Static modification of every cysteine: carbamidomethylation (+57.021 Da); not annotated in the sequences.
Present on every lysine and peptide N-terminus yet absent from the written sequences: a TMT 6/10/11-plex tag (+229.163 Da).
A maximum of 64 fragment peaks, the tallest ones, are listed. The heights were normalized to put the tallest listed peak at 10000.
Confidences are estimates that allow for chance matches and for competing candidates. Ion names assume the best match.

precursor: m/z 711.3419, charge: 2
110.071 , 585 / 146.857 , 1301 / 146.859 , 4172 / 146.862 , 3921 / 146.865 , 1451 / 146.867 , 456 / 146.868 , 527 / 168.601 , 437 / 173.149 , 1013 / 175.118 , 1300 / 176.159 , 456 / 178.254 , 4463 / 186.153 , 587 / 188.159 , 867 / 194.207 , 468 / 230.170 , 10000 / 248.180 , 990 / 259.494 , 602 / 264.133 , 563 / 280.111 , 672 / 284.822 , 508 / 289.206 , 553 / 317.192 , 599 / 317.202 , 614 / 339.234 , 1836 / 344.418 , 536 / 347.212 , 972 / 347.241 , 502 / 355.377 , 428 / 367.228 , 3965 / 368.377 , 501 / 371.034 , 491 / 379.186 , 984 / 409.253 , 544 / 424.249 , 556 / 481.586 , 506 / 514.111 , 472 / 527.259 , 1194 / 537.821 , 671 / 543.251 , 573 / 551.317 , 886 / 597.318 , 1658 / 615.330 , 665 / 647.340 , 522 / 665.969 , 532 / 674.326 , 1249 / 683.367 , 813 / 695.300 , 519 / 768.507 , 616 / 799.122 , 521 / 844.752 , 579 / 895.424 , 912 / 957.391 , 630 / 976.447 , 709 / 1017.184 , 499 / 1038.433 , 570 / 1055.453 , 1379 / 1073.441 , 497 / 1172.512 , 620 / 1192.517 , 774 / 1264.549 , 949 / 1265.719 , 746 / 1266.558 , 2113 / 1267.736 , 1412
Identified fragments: Imm-H at 110.07; y1 at 175.12; tag ion at 230.17; y3 at 317.19; a1 at 339.23; b1 at 367.23; b2 at 527.26; y5-NH3 at 543.25; b3 at 674.33; y8 at 895.42; b6 at 976.45; y9-NH3 at 1038.43; y9 at 1055.45
Match: HCFTSNEAAR 99%
Modifications: only the fixed ones
Theoretical neutral mass: 1420.6720 Da
Precursor error: -2.0 ppm
Intensity explained: 34%
Cleavages seen: 6 of 9
Neutral mass: 1420.669 Da
Stretches of unproven order: T4-N6

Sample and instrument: The study covers Homo sapiens and Bos taurus. Experimental condition: strain: MM.1S; material: cultured cells; extract: tryptic peptides, high-pH reversed-phase fraction; fraction: 8. The proteins had been digested by trypsin. Fragmentation: HCD; instrument: Orbitrap Fusion Lumos.